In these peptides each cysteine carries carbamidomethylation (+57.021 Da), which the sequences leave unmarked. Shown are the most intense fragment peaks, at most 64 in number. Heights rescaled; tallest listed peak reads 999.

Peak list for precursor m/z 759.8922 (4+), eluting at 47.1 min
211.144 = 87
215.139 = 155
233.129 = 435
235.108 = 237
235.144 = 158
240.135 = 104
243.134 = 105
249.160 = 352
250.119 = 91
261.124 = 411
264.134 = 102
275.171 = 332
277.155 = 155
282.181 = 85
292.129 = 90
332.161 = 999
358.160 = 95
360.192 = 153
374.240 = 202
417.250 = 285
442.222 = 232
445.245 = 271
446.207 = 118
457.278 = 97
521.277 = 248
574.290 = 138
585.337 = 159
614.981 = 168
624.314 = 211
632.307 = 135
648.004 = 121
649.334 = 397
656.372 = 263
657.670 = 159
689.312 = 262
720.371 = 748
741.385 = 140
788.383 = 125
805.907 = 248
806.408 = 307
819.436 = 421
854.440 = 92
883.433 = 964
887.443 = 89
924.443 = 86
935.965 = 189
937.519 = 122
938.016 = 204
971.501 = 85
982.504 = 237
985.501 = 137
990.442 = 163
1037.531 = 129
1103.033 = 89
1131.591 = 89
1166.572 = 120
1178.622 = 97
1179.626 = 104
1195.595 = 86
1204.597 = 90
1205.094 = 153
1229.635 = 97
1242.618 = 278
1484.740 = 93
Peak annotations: 275.171: y3+ +AGK; 374.240: y4+ +V; 521.277: y5+ +M(+15.99); 649.334: y6+ +Q; 720.371: y7+ +A; 883.433: y8+ +Y; 442.222: y8++; 982.504: y9+ +V; 1242.618: y11+ +PY; 1484.740: y13+ +LE; 1204.597: y21++; 282.181: b3+ +IAP; 457.278: y5-CH4SO+; 585.337: y6-CH4SO+; 632.307: y6-NH3+; 656.372: y7-CH4SO+; 819.436: y8-CH4SO+; 1178.622: y11-CH4SO+; 1195.595: y21-H2O++; 240.135: internal-APA; 332.161: internal-PAY; 358.160: internal-IED; 360.192: internal-PYV; 445.245: internal-PAYI; 446.207: internal-AQM(+15.99)V; 574.290: internal-PAYIE; 689.312: internal-PAYIED; 1179.626: y11-CH4SO+ isotope; 1205.094: y21++ isotope
Best candidate: IAPAYIEDVSDIHKLEPYVYAQM(+15.99)VAGK
Estimated confidence: high
Mods: oxidation on M23 | Chemical formula: C139H214N32O42S | Mass error: +2.7 ppm | Share of listed intensity explained: 56% | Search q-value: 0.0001 | Species: Acetivibrio thermocellus | Neutral mass: 3035.540 Da

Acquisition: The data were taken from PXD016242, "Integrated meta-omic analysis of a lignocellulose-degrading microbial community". Cleaved with trypsin. The measurements used Q Exactive as the mass spectrometer and HCD for fragmentation.